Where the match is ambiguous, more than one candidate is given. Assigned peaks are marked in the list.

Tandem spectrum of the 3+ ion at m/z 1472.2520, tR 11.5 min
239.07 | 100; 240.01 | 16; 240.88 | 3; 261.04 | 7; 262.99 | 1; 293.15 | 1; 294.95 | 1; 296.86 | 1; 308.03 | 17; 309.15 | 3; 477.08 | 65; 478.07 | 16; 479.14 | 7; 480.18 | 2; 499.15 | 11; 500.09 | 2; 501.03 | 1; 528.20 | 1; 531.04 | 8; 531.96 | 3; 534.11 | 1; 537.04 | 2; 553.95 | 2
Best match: no confident match

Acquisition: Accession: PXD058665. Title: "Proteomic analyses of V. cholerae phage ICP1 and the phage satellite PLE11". The study's record names Vibrio cholerae O1 biovar El Tor str. N16961 and Vibrio phage ICP1_2006_E. Sample details: strain: ICP1_2006_Dha_E deltaCRISPR deltacas2-3; material: purified ICP1 virions; genotype: PLE-negative host; treatment: infection with ICP1_2006_Dha_E deltaCRISPR deltacas2-3 at MOI 2.5. Proteins were proteolysed with trypsin. Recorded with HCD fragmentation (instrument: Orbitrap Fusion Lumos). The fragment scans are low resolution (about ±0.5 m/z).